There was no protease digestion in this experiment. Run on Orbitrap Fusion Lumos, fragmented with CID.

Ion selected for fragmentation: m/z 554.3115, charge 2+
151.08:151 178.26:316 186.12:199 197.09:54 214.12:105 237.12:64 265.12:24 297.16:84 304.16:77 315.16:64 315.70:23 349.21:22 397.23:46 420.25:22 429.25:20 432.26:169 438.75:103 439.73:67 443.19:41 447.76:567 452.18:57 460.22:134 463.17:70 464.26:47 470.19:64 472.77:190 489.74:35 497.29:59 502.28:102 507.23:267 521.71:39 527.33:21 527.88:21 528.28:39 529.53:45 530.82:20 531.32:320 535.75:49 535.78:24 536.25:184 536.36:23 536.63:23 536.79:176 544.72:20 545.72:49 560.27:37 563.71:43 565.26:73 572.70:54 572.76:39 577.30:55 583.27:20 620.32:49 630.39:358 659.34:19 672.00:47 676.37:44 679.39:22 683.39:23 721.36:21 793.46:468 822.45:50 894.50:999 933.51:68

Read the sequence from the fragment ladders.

Precursor: m/z 554.3115; charge: 2+; neutral mass: 1106.608 Da.

y series, read from the C-terminus, beginning at water plus a proton (19.018):
y2 304.16: +285.14 = possibly E + R, or V + W (order not shown)
y3 432.26: +128.10 = K
y4 531.32: +99.06 = V
y5 630.39: +99.07 = V
y6 793.46: +163.07 = Y
y7 894.50: +101.04 = T
From the final y ion to the full peptide (MH+): 213.12 = possibly G + R, or N + V (order not shown)

Take a proton (1.007) as the start and read the b series from the N-terminus:
b2 214.12: +213.11 = possibly G + R, or N + V (order not shown)
b3 315.16: +101.04 = T
b5 577.30: +262.14 = possibly V + Y (order not shown)
b6 676.37: +99.07 = V
b8 933.51: +257.14 = possibly E + K, or R + T (order not shown)
MH+ - H2O - last b ion: 156.10 = R

Across the two ladders, b 933.51 to the complement of y 304.16: 129.05 = E

These steps get as far as [213.11 Da]TYVVKER, leaving the gaps open.

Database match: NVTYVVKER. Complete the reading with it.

NV weighs 213.111, for the gap of 213.11.
Total: 1106.608 Da calculated, 1106.608 Da from the precursor.

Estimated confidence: 0.99
Assignments: 894.50: y_7, 447.76: y_7^2+, 793.46: y_6, 630.39: y_5, 531.32: y_4, 186.12: a_2, 432.26: y_3, 460.22: b_4-18, 214.12: b_2, 438.75: y_7-18^2+, 297.16: b_3-18, 304.16: y_2, 933.51: b_8, 237.12: internal TY-28, 315.16: b_3, 497.29: y_8^2+, 577.30: b_5, 197.09: b_2-17, 397.23: y_6^2+, 676.37: b_6, 560.27: b_5-17, 265.12: internal TY, 315.70: y_5^2+, 659.34: b_6-17